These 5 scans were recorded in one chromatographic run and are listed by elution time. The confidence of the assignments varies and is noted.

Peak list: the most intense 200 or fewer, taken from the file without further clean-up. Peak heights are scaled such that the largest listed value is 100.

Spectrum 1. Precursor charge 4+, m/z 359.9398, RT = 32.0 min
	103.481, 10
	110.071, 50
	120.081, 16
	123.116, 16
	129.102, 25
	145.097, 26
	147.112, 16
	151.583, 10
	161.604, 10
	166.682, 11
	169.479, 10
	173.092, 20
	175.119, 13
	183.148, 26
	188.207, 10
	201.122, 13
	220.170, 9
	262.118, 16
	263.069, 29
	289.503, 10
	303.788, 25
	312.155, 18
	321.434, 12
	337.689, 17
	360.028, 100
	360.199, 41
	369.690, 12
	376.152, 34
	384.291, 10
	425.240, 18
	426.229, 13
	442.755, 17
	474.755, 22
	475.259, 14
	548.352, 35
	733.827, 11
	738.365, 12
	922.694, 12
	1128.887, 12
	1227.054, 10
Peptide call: M[+15.9949]DLLPLHM[+15.9949]GLHK
Confidence in the match: 0.99
Mods: oxidation on M1 and oxidation on M8
Precursor error: -1.0 ppm
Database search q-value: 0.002
Source protein: Protein-glutamine gamma-glutamyltransferase 2 (TGM2, P21980)
Organism: Homo sapiens
Interpreted peaks:
110.071 → Imm-H
376.152 → b3
263.069 → b2
129.102 → y1-H2O
474.755 → y8 2+
312.155 → b3-CH4SO
425.240 → b4-CH4SO
337.689 → y6-CH4SO 2+
442.755 → y8-CH4SO 2+
147.112 → y1
475.259 → y8 2+ iso1
426.229 → y7 2+
738.365 → y6
369.690 → y6 2+

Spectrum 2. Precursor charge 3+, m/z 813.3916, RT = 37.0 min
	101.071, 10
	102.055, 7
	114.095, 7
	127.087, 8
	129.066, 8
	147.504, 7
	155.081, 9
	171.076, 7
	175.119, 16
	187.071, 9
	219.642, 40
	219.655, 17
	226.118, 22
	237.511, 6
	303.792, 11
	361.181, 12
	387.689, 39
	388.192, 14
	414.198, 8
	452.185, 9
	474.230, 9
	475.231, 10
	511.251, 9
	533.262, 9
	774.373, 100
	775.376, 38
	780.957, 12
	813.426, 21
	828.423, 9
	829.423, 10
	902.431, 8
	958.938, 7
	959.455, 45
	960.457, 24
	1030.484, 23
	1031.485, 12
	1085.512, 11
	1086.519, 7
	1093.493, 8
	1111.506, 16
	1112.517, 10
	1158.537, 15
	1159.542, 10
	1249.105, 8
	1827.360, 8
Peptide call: none found

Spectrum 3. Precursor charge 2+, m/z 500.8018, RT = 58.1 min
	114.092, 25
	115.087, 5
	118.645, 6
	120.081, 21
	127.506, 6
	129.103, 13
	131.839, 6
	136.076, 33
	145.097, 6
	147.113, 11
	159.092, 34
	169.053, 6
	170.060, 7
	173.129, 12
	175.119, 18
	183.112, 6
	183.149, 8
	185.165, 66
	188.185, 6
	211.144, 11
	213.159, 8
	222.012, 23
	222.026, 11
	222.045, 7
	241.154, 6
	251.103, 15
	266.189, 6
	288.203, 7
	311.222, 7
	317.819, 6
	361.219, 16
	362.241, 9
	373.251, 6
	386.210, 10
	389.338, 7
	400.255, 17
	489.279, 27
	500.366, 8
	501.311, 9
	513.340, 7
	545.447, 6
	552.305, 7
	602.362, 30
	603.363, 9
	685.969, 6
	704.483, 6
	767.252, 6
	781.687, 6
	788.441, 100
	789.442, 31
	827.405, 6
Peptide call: VIWLQSVR
Confidence in the match: 0.85
Competing matches: anything else [0.15]
Mods: none
Precursor error: +2.5 ppm
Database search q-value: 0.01
Source protein: Chaperone Ric-8A (RIC8A, Q9NPQ8)
Organism: Homo sapiens
Interpreted peaks:
788.441 → y6
185.165 → a2
159.092 → Imm-W
789.442 → y6 iso1
602.362 → y5
489.279 → y4
175.119 → y1
361.219 → y3
386.210 → y6-NH3 2+
603.363 → y5 iso1
213.159 → b2

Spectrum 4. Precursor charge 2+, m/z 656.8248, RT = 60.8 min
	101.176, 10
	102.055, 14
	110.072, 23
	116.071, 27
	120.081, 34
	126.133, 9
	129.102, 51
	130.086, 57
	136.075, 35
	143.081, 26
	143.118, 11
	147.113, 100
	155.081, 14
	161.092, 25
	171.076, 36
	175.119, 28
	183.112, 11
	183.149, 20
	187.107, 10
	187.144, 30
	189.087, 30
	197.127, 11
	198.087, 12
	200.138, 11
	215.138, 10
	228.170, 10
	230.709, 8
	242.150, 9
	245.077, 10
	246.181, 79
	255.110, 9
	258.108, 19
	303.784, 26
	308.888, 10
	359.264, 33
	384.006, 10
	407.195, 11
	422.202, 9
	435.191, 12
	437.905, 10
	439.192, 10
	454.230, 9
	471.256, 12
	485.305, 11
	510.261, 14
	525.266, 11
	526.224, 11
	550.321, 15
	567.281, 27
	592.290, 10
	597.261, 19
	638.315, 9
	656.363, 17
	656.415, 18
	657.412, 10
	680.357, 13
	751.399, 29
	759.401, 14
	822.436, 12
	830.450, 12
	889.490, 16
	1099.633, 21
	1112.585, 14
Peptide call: unassigned

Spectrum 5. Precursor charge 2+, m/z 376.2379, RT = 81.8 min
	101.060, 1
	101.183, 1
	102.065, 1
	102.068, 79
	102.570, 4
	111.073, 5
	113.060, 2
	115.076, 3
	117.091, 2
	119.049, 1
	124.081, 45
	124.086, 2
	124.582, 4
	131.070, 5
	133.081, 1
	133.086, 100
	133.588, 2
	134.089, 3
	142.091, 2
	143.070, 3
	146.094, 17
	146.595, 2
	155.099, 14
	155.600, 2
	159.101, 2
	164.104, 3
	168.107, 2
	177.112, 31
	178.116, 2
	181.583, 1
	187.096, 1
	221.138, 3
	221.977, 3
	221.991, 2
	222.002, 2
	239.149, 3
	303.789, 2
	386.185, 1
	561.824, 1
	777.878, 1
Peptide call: unassigned

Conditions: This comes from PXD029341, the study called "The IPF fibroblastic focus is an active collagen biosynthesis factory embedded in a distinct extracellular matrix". In terms of species, the sample is from Homo sapiens. The proteins had been digested by trypsin. The peptide ions were fragmented by HCD; the mass spectrometer was Q Exactive HF.